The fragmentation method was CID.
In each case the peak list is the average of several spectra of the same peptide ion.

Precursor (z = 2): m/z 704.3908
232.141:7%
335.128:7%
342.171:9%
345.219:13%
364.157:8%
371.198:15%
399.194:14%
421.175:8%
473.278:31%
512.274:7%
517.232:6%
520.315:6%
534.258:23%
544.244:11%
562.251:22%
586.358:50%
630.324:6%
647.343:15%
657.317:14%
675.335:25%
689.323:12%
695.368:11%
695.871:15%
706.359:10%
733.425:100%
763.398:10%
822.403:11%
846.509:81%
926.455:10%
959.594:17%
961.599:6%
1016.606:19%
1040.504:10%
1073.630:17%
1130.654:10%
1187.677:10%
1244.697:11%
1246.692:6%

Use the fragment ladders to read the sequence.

The 2+ precursor ion, m/z 704.3908, has neutral mass 1406.767 Da.

The y series goes from the C-terminus, and its starting value is water plus a proton (19.018):
y2 232.141: +213.123 = a gap (could be G + R, or N + V, in either order)
y3 345.219: +113.078 = L/I
y4 473.278: +128.059 = Q
y5 586.358: +113.080 = L/I
y6 733.425: +147.067 = F
y7 846.509: +113.084 = L/I
y8 959.594: +113.085 = L/I
y9 1016.606: +57.012 = G
y10 1073.630: +57.024 = G
y11 1130.654: +57.024 = G
y12 1187.677: +57.023 = G
y13 1244.697: +57.020 = G
Difference between MH+ and the last y ion: 163.08 = Y

b series read N-terminus first; origin at a proton (1.007):
b(n) 335.128: +334.121 = a gap of unknown composition
b(n) 562.251: +227.123 = a gap (could be A + R, or L/I + N, or Q + V, in either order)
b(n) 675.335: +113.084 = L/I
b(n) 822.403: +147.068 = F

Reading, N- to C-terminus: YGGGGGLLFLQL<gap 213.123> (unresolved stretches are given as masses). L is written for L/I.

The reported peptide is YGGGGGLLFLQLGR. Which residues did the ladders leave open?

213.123 Da is GR, whose residues add up to 213.123.
Peptide mass: 1406.767 Da (calculated).

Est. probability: 0.99
Identified fragments: y2 = 232.141, b4 = 335.128, y3 = 345.219, y4 = 473.278, a7 = 534.258, b7-H2O = 544.244, b7 = 562.251, y5 = 586.358, a8 = 647.343, b8-H2O = 657.317, b8 = 675.335, prec-H2O^2 = 695.368, prec-NH3^2 = 695.871, y6 = 733.425, b9 = 822.403, y7 = 846.509, y8 = 959.594, y9 = 1016.606, y10 = 1073.630, y11 = 1130.654, y12 = 1187.677, y13 = 1244.697